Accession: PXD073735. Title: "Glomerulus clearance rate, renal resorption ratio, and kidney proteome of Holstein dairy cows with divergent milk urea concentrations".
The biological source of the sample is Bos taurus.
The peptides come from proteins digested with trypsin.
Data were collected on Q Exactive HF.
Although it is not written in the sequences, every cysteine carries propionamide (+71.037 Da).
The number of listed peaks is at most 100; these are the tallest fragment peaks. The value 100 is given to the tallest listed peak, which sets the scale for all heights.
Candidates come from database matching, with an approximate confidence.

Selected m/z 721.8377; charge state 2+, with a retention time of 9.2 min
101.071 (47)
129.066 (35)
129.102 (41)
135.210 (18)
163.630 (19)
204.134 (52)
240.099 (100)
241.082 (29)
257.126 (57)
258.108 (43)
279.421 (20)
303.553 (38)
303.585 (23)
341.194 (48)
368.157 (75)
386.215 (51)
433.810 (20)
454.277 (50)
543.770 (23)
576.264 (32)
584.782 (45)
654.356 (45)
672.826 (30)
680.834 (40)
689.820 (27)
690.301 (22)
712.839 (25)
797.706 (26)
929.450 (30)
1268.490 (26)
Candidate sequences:
#1 EQQQQM[Oxidation]AELHGK (prob. 0.99)
Bond coverage: 6 of 11
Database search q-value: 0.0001
Protein match: Ribosome binding protein 1 (RRBP1, F1MDC1)
Residues: 1062-1073
Order not shown by the fragments: E1-Q2, Q5-M6, A7-E8, G11-K12
Peak identities: 240.099 is b2-H2O; 368.157 is b3-H2O; 257.126 is int(QQ); 204.134 is y2; 454.277 is y4; 341.194 is y3; 101.071 is imm. Q; 654.356 is y6; 258.108 is b2; 129.102 is y1-H2O; 929.450 is y8; 241.082 is b2-NH3; 712.839 is precursor-H2O 2+